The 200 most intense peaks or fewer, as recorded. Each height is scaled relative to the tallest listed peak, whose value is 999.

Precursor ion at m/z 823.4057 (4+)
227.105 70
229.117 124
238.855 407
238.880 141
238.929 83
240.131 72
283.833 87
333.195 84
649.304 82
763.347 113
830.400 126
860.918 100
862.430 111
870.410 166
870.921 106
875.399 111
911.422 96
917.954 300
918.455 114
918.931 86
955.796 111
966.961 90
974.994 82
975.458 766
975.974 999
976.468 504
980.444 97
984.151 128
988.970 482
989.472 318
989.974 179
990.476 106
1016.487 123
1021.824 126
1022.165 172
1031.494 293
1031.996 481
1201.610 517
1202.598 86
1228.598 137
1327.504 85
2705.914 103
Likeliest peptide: unassigned
Observed mass: 3289.594 Da

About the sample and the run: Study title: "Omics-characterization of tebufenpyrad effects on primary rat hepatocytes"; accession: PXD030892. Sample organism: Rattus norvegicus. Cells lysed in IP lysis buffer; media proteins acetone-precipitated; urea denaturation, TCEP reduction, iodoacetamide alkylation, trypsin digestion, C18 tip desalting; LC-MS/MS on Q Exactive. Proteins were digested with trypsin. Instrument of acquisition: Q Exactive.